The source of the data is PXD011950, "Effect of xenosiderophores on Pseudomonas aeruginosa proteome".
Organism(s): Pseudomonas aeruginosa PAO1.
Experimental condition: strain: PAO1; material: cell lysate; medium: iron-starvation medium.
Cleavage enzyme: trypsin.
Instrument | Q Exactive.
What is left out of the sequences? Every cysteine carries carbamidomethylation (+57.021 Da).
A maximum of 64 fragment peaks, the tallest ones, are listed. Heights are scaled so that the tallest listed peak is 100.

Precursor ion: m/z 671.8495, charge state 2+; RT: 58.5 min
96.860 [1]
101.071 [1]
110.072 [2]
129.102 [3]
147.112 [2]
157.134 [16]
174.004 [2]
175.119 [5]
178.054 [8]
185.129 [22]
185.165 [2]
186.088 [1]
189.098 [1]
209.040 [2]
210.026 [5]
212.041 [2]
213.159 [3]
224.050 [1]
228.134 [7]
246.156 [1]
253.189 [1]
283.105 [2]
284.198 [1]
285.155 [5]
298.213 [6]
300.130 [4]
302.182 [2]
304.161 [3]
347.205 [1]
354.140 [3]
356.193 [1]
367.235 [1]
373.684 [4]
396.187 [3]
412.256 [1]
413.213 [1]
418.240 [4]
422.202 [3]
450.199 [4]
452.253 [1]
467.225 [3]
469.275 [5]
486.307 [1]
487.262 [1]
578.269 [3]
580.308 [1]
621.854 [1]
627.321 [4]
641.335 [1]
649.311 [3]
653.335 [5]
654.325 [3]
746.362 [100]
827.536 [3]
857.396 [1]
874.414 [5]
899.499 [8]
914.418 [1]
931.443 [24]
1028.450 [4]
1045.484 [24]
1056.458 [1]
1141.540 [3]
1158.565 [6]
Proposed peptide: ALLNGQPACATAR, 99%
Modified residues: only the fixed ones
Elemental formula: C55H95N19O18S
Error: +1.6 ppm
Intensity explained: 75%
Cleavages seen: 11 of 12
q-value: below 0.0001
Matched peaks: 746.362 = y7, 1045.484 = y10, 931.443 = y9, 185.129 = b2, 157.134 = a2, 228.134 = int LN, 1158.565 = y11, 298.213 = b3, 469.275 = b5, 874.414 = y8, 175.119 = y1, 285.155 = int LNG, 1028.450 = y10-NH3, 300.130 = int NGQ, 373.684 = y7²⁺, 627.321 = y12-H2O²⁺, 418.240 = y4, 578.269 = y5, 649.311 = y6, 1141.540 = y11-NH3, 186.088 = int GQ, 580.308 = b6-NH3, 101.071 = Imm-Q, 347.205 = y3, 412.256 = b4, 413.213 = int LNGQ, 246.156 = y2, 452.253 = b5-NH3, 857.396 = y8-NH3, 914.418 = y9-NH3